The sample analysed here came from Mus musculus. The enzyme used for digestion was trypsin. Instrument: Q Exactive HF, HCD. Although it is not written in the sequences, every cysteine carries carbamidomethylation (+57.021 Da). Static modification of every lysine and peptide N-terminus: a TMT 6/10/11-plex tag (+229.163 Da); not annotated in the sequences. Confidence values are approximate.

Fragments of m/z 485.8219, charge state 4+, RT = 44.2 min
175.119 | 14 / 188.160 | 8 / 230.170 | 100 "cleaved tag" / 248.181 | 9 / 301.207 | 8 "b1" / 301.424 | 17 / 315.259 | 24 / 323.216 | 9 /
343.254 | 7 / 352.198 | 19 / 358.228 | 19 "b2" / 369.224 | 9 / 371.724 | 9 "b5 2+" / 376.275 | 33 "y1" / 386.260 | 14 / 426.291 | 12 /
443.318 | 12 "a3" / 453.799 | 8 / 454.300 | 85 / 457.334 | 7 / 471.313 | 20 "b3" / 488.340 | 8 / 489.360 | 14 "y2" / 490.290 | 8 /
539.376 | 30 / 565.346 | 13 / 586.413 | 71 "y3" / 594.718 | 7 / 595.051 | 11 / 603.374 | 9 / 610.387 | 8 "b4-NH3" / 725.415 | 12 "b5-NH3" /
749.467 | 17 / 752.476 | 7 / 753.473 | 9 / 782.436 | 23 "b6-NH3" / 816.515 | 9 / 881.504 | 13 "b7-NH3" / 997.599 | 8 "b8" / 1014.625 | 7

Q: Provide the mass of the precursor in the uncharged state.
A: Taking the proton mass 1.00728 off the m/z and then multiplying by 4 gives 1939.258 Da.

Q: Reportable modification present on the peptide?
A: Nope.

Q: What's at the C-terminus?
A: K = lysine.

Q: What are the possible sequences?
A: AGIRDGVVKPLK (prob. 99%)

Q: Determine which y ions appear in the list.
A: y1, y2 and y3.

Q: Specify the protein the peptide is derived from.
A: Fatty acid synthase (Fasn, P19096), residues 1809 to 1820.